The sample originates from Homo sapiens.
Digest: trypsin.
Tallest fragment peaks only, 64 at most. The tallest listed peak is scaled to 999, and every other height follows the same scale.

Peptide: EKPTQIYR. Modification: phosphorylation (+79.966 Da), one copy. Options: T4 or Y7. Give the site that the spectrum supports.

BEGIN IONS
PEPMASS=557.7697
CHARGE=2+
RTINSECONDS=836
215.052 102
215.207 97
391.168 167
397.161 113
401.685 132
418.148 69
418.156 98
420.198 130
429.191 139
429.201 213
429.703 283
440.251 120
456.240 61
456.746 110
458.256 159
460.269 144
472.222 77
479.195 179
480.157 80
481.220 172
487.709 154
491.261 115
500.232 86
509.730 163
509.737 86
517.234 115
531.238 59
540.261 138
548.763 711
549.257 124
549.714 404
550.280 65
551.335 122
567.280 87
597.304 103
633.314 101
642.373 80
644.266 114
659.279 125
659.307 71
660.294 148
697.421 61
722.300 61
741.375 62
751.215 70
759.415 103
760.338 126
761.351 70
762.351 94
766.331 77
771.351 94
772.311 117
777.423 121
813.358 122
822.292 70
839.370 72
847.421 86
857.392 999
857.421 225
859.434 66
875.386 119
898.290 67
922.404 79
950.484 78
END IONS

The ions y2 at 418.148, b4 at 456.240 and y4 at 659.279 fit Y7 and not T4. Modified at Y7: EKPTQIY[Phospho]R.

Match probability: 99%
Annotated peaks:
418.148 → y2
531.238 → y3
659.279 → y4
760.338 → y5
857.392 → y6
429.201 → y6 2+
456.240 → b4
839.370 → y6-H2O
420.198 → y6-H2O 2+
567.280 → b5-NH3
922.404 → b7-H2O
548.763 → p-H2O 2+
549.257 → p-NH3 2+
440.251 → internal PTQI